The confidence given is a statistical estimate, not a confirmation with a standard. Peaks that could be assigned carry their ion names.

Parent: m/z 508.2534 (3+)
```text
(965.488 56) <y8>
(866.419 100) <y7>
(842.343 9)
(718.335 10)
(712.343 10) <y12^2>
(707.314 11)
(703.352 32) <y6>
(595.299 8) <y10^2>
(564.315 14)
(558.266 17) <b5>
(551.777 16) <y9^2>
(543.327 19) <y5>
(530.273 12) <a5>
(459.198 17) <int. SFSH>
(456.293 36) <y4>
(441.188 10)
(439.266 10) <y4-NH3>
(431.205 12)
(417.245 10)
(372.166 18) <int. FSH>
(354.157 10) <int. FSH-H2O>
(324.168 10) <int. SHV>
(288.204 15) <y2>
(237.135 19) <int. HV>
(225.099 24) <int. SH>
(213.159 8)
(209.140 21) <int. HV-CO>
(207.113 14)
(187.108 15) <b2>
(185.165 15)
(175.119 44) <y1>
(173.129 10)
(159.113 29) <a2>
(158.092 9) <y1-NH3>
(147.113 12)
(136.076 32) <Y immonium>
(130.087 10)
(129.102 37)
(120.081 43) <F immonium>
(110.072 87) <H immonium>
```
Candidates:
  VSFSHVYC(cam)SPALR 0.99
Molecular formula: C68H103N19O19S
Explained intensity: 80%
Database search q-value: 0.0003

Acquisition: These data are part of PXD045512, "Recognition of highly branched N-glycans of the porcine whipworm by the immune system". Sample from Trichuris suis. Digestion was done with trypsin. The instrument used was Q Exactive.